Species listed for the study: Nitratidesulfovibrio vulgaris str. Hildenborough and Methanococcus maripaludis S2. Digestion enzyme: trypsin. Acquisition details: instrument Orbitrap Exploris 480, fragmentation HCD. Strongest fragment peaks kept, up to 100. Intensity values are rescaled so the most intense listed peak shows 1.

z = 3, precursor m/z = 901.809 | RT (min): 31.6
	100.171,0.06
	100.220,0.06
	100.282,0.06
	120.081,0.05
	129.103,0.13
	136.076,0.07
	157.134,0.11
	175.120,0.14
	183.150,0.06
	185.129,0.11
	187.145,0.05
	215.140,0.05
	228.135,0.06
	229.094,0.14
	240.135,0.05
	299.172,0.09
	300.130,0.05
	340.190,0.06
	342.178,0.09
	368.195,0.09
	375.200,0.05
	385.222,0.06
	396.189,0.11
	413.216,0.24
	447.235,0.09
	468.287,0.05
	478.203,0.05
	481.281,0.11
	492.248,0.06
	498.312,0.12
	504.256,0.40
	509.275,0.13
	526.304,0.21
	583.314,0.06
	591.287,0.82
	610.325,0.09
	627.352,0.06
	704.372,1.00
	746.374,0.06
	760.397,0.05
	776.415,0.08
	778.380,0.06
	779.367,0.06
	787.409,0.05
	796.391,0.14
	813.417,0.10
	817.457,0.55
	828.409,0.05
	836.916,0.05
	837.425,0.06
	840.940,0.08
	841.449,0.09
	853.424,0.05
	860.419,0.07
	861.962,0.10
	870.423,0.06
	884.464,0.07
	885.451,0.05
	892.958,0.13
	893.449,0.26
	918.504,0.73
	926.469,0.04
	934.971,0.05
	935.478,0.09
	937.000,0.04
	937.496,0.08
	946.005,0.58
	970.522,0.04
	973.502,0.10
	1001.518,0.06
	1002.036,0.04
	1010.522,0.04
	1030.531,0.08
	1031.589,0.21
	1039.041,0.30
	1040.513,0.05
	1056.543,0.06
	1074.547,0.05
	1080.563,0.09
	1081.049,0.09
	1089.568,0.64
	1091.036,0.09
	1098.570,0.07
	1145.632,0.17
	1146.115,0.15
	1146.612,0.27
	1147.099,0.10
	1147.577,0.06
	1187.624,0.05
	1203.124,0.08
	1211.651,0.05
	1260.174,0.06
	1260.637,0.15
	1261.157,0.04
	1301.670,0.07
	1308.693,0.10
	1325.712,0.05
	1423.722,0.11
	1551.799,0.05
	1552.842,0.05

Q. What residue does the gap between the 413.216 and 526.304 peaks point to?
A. With a residue mass of 113.084, leucine or isoleucine (L/I) matches the gap of 113.088.

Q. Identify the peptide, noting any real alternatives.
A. LANNLTGEPIEKDYNLTILSGGQSR
Confidence in the match: secure, 99%
Next best: none found

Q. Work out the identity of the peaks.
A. 136.08 (imm Y); 157.13 (a(2)); 175.12 (y(1)); 185.13 (b(2)); 187.15 (int(LT-CO)); 215.14 (int(LT)); 228.14 (int(NL)); 229.09 (int(NN)); 299.17 (b(3)); 300.13 (int(ANN)); 340.19 (int(EPI)); 342.18 (int(NNL)); 385.22 (a(4)); 396.19 (b(4)-NH3); 413.22 (b(4)); 447.24 (y(4)); 468.29 (int(PIEK)); 492.25 (int(YNLT)); 504.26 (y(5)); 509.28 (b(5)-NH3); 526.30 (b(5)); 583.31 (int(PIEKD)); 591.29 (y(6)); 610.33 (b(6)-NH3); 627.35 (b(6)); 704.37 (y(7)); 746.37 (int(PIEKDY)); 776.42 (y(14)^2); 796.39 (b(8)-NH3); 813.42 (b(8)); 817.46 (y(8)); 828.41 (b(15)-NH3^2); 836.92 (b(15)^2); 840.94 (y(15)^2); 841.45 (y(15)^2 isotope); 893.45 (b(16)^2); 918.50 (y(9)); 934.97 (b(17)-H2O^2); 935.48 (b(17)-NH3^2); 937.00 (y(17)-H2O^2); 937.50 (y(17)-NH3^2); 946.01 (y(17)^2); 1001.52 (y(18)-H2O^2); 1010.52 (y(18)^2); 1030.53 (y(19)-NH3^2); 1031.59 (y(10)); 1039.04 (y(19)^2); 1080.56 (y(20)-H2O^2); 1081.05 (y(20)-NH3^2); 1089.57 (y(20)^2); 1145.63 (y(11)); 1146.12 (y(21)^2); 1146.61 (y(21)^2 isotope); 1203.12 (y(22)^2); 1308.69 (y(12)); 1423.72 (y(13))

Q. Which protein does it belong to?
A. ABC transporter ATPase subunit (MMP0272, Q6M0J8, Methanococcus maripaludis), residues 123 to 147.

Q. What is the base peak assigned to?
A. m/z 704.372 is y(7): the last 7 residues (LSGGQSR), charge 1+.

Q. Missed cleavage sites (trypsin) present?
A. 1; cleavage was missed after K12.

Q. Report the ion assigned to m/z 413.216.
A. Identity of m/z 413.216: b(4) - the first 4 residues (LANN), charge 1+.